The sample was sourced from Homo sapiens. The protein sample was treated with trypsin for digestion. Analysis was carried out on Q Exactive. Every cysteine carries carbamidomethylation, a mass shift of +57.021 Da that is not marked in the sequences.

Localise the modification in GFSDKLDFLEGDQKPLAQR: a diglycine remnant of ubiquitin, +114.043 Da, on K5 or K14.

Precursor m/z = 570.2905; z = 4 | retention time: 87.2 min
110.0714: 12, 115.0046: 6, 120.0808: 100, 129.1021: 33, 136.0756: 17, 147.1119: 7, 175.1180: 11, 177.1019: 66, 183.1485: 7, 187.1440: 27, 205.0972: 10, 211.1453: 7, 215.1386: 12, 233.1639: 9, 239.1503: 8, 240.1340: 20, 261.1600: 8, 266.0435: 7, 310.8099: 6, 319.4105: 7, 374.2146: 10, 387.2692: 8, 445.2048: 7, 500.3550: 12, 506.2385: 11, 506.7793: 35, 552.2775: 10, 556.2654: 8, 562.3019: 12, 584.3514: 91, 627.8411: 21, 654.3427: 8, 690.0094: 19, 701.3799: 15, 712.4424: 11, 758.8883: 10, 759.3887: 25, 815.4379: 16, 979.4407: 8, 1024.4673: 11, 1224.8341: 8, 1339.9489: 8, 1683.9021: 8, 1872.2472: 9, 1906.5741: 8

It sits on K5: GFSDK[GG]LDFLEGDQKPLAQR. The ions y9 2+ at 506.7793, y11 2+ at 627.8411 and y14 2+ at 815.4379 fit K5 and not K14.

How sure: almost certain
Peak labels:
* 120.0808 = F immonium
* 175.1180 = y1
* 177.1019 = a2
* 183.1485 = int PL-CO
* 205.0972 = b2
* 211.1453 = int PL
* 233.1639 = int FL-CO
* 261.1600 = int FL
* 374.2146 = y3
* 445.2048 = int SDK[GG]
* 506.7793 = y9 2+
* 562.3019 = y10-H2O 2+
* 584.3514 = y5
* 627.8411 = y11 2+
* 701.3799 = y12 2+
* 712.4424 = y6
* 758.8883 = y13 2+
* 815.4379 = y14 2+
* 1024.4673 = b8